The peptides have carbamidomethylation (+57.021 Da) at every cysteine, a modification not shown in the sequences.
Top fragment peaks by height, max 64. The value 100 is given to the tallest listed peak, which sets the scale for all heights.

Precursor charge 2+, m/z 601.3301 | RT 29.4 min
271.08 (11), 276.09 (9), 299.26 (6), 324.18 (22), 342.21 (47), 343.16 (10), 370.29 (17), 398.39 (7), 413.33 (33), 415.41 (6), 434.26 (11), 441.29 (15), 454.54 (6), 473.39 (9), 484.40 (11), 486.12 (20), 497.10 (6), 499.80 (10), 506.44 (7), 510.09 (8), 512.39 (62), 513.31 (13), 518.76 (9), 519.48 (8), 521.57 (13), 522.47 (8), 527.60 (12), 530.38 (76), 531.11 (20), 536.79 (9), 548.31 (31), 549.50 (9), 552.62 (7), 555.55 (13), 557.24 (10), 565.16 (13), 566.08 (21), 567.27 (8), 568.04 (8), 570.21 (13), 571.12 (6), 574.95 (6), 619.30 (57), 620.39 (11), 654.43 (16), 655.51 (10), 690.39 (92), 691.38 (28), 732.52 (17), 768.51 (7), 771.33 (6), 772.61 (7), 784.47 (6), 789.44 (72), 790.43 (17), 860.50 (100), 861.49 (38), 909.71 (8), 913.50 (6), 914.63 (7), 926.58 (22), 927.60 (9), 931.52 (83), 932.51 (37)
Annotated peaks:
276.09	y(2) +KE
434.26	y(4) +GT
548.31	y(5) +N
619.30	y(6) +A
690.39	y(7) +A
789.44	y(8) +V
860.50	y(9) +A
931.52	y(10) +A
530.38	y(11)(2+) +K
566.08	y(12)(2+) +A
271.08	b(3) +AAK
342.21	b(4) +A
413.33	b(5) +A
512.39	b(6) +V
654.43	b(8) +AA
768.51	b(9) +N
926.58	b(11) +GT
913.50	y(10)-H2O
914.63	y(10)-NH3
324.18	b(4)-H2O
484.40	a(6)
513.31	b(6) isotope
549.50	y(5) isotope
620.39	y(6) isotope
691.38	y(7) isotope
790.43	y(8) isotope
861.49	y(9) isotope
927.60	b(11) isotope
932.51	y(10) isotope
Match: AAKAAVAANGTKE
Certainty: 0.99
Chemical formula: C50H88N16O18
Theoretical neutral mass: 1200.6463 Da
Explained intensity: 73%
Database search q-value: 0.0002
Source protein: Protein gar2 (gar2, P41891)
Residues: 316-328
Neutral mass: 1200.646 Da
Order taken from the database: G10-T11, K12-E13

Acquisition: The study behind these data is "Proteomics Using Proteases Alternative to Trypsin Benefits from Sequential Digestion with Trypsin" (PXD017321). Biological source: Schizosaccharomyces pombe OY26. Experimental condition: strain: oy26; material: whole cell lysate; extract: in-gel digest with GluC. The protease used was Glu-C. The fragmentation method was CID, and the measurements were made on LTQ Orbitrap Elite. Fragment masses are of low resolution, good to about 0.5 m/z.